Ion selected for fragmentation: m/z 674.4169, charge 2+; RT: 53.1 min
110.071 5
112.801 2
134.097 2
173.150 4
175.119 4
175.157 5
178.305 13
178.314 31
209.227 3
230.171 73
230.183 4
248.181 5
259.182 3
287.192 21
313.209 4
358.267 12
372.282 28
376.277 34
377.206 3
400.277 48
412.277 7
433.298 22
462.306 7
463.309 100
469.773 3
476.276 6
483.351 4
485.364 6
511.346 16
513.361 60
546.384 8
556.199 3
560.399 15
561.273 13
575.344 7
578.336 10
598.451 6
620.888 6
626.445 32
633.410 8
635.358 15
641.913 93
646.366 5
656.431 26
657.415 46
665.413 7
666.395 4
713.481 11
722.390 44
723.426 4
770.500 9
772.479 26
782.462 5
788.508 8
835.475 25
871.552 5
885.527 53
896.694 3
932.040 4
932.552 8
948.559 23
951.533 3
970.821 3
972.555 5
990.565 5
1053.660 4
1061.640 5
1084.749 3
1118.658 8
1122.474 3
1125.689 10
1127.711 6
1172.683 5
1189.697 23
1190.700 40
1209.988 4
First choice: (+229.16)-GILISGDSK(+229.16)
Estimated confidence: 0.99
Elemental formula: C54[13C]8H108N12[15N]2O18; Error: +1.3 ppm; Cleavages seen: 8 of 8; Precursor neutral mass: 1346.819 Da; Residues the ladder does not order: none
Labelled peaks:
376.277: y1
463.309: y2
578.336: y3
635.358: y4
722.390: y5
835.475: y6
948.559: y7
1061.640: y8
287.192: b1
400.277: b2
513.361: b3
626.445: b4
713.481: b5
770.500: b6
885.527: b7
972.555: b8
358.267: y1-18
372.282: a2
485.364: a3
598.451: a4
665.413: p-18(2+)
230.171: whole tag

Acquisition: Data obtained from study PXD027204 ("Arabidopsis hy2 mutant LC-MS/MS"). The sample material stems from Arabidopsis thaliana. Sample details: strain: Col-4; material: seedlings; genotype: wild type; medium: half-strength Murashige and Skoog, 1% sucrose, agar; fraction: 5. Protease: trypsin. Fragmentation by HCD; spectra measured on Orbitrap Fusion Lumos.